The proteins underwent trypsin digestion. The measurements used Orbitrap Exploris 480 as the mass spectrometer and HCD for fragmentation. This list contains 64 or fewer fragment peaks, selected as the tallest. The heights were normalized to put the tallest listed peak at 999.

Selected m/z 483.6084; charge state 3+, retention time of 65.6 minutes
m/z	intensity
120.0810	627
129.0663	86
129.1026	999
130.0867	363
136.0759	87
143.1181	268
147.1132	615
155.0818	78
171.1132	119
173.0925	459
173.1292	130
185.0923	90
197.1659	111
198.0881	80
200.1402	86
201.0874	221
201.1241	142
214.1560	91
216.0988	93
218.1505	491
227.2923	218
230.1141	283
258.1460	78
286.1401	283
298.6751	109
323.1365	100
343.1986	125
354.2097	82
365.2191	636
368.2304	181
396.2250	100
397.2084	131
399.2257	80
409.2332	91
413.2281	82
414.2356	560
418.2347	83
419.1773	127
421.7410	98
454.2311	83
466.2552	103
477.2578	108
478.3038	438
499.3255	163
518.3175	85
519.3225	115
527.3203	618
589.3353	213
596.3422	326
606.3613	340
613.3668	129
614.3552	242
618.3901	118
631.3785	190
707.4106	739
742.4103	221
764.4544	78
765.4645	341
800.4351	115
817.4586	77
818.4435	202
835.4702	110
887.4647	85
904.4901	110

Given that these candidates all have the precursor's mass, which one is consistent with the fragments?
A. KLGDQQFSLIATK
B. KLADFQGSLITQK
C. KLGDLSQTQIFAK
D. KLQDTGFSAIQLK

Choose C, KLGDLSQTQIFAK.

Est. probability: 99%
Fragment annotation:
120.0810  F immonium
129.1026  y1-H2O
130.0867  y1-NH3
143.1181  internal LG-CO
147.1132  y1
171.1132  internal LG
198.0881  internal SQ-H2O
200.1402  y2-H2O
201.1241  y2-NH3
216.0988  internal SQ
218.1505  y2
230.1141  internal QT
286.1401  internal LGD
298.6751  b6-H2O²⁺
343.1986  internal TQI
354.2097  y6²⁺
365.2191  y3
396.2250  b4-H2O
397.2084  b4-NH3
399.2257  internal LGDL
409.2332  y7-H2O²⁺
413.2281  b8-H2O²⁺
414.2356  b4
418.2347  y7²⁺
477.2578  b9-H2O²⁺
478.3038  y4
499.3255  a5
527.3203  b5
589.3353  y5-NH3
596.3422  b6-H2O
606.3613  y5
614.3552  b6
707.4106  y6
742.4103  b7
817.4586  y7-H2O
818.4435  y7-NH3
835.4702  y7
904.4901  y8-H2O